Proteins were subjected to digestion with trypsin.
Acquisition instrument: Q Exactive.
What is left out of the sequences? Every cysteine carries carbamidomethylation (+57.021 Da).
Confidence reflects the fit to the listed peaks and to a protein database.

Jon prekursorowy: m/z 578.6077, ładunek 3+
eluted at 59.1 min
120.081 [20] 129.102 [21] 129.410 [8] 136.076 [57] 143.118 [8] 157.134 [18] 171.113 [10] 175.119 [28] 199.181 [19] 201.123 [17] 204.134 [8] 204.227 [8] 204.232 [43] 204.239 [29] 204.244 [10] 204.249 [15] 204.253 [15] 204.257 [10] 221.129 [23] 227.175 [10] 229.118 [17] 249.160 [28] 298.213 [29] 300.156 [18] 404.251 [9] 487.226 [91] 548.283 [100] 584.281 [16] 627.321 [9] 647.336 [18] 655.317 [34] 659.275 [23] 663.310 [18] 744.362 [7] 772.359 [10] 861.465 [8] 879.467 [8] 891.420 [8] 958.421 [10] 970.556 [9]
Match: RSQDPASTDLDPFER [99%]
Modified residues: none
Elemental formula: C72H112N22O28
Precursor mass error: -0.2 ppm
Backbone bonds with an ion: 8 of 14
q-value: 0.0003
Observed mass: 1732.801 Da
Residues the ladder does not order: R1-D4, S7-T8, P12-E14
Peak identities: 548.28 is y4 | 487.23 is b4 | 655.32 is b6 | 175.12 is y1 | 120.08 is imm. F | 663.31 is y5 | 584.28 is b5 | 958.42 is b9 | 627.32 is a6 | 891.42 is y7